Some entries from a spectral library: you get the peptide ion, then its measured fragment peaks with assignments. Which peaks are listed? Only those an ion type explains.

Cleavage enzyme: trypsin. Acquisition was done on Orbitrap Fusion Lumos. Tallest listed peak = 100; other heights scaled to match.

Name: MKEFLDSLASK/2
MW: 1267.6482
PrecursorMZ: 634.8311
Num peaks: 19
104.0526 9 immonium M
129.1020 100 y1-H2O
147.1123 6 y1
201.1223 4 internal SL
234.1446 13 y2
243.1151 4 b2-NH3
260.1423 17 b2
305.1814 13 y3
389.1850 21 b3
418.2660 4 y4
505.2975 18 y5
620.3237 18 y6
733.4089 22 y7
880.4747 40 y8
991.5083 15 y9-H2O
1009.5171 70 y9
1120.5944 5 y10-NH3
1137.6140 35 y10
1268.6460 22 precursor
Match probability: 99%

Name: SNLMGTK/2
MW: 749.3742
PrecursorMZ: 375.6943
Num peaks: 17
104.0522 9 immonium M
129.1021 41 y1-H2O
130.0859 34 y1-NH3
147.1127 58 y1
159.0763 9 internal GT
174.0873 14 a2
185.0548 18 b2-NH3
202.0821 71 b2
230.1490 13 y2-H2O
248.1597 28 y2
287.1722 16 a3
298.1388 11 b3-NH3
305.1814 100 y3
418.2105 9 y4-H2O
436.2212 59 y4
549.3065 59 y5
646.3239 28 y6-NH3
Match probability: 99%

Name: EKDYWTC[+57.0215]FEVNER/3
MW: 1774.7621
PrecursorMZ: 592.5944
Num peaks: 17
102.0543 9 a1
120.0807 53 immonium F
133.0429 25 immonium C(cam)
136.0755 22 immonium Y
159.0911 25 immonium W
175.1189 17 y1
240.1332 8 b2-H2O
262.0847 9 internal TC[+57.0215]
277.1165 11 internal FE
287.1353 9 y2-NH3
355.1608 8 b3-H2O
401.1778 10 y3-NH3
418.2047 29 y3
517.2722 70 y4
646.3135 75 y5
793.3824 100 y6
953.4107 35 y7
Match probability: 99%

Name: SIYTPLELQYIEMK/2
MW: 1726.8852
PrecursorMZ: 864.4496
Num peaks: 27
129.1015 8 y1-H2O
136.0754 100 immonium Y
147.1121 12 y1
173.1281 88 a2
183.1487 22 internal PL-CO
201.1231 47 b2
211.1441 12 internal PL
237.1235 25 internal YT-CO
265.1176 34 internal YT
278.1521 23 y2
340.1853 40 internal PLE
364.1855 25 b3
389.1856 12 y3-H2O
405.2125 9 internal LQY
407.1961 13 y3
453.2680 14 internal PLEL
465.2352 8 b4
520.2747 10 y4
534.2510 10 internal ELQY
581.3287 20 internal PLELQ
683.3428 15 y5
744.3926 28 internal PLELQY
811.4041 16 y6
924.4813 26 y7
1053.5270 31 y8
1166.6083 11 y9
1263.6635 89 y10
Match probability: 85%
Other possibilities: SIYTPLELQYLEMK - 10%